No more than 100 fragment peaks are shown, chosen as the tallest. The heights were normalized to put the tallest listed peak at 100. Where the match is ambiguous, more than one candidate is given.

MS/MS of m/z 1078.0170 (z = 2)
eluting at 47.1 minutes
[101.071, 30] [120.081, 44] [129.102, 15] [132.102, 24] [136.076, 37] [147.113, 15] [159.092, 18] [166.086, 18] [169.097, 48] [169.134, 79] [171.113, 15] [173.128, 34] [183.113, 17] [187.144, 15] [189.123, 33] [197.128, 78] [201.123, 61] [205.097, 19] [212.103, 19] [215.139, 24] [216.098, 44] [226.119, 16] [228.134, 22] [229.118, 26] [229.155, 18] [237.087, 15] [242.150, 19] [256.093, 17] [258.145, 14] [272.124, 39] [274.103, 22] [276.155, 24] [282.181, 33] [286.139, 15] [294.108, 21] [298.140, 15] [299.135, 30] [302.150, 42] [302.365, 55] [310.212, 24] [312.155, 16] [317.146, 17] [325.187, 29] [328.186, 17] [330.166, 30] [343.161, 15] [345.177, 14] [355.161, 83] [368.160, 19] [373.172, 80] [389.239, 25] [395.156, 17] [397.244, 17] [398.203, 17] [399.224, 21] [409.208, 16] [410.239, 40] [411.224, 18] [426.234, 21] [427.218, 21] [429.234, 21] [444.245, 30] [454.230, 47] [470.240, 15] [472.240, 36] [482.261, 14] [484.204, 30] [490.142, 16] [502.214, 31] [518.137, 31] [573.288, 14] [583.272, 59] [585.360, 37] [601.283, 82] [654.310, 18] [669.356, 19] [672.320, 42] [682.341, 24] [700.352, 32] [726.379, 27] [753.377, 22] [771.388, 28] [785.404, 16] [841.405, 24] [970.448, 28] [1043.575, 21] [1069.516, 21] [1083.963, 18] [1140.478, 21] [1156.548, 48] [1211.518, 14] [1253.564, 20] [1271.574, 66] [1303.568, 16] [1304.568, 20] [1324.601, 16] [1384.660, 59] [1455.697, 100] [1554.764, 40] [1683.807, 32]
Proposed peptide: VGDTVEVALDSVEDGHGETLL
Estimated confidence: 90%
Molecular formula: C91H147N23O37
Monoisotopic mass: 2154.0328 Da
Error: -6.2 ppm
Order not fixed by the main ion series: V1-D3, H16-L20
Ions assigned:
129.102 → a2
132.102 → y1
256.093 → GDT-H2O internal
272.124 → b3
274.103 → GDT internal
312.155 → TVE-H2O internal
328.186 → VEV internal
330.166 → TVE internal
345.177 → a4
355.161 → b4-H2O
373.172 → b4
399.224 → VEVA internal
429.234 → TVEV internal
444.245 → a5
454.230 → b5-H2O
472.240 → b5
573.288 → a6
583.272 → b6-H2O
601.283 → b6
669.356 → y6
682.341 → b7-H2O
700.352 → b7
726.379 → y7
753.377 → b8-H2O
771.388 → b8
841.405 → y8
970.448 → y9
1069.516 → y10
1156.548 → y11
1253.564 → y12-H2O
1271.574 → y12
1384.660 → y13
1455.697 → y14
1554.764 → y15
1683.807 → y16

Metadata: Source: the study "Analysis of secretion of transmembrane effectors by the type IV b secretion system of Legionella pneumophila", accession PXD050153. Material from Legionella pneumophila was analysed. Protease used: trypsin. These are HCD spectra acquired on Q Exactive.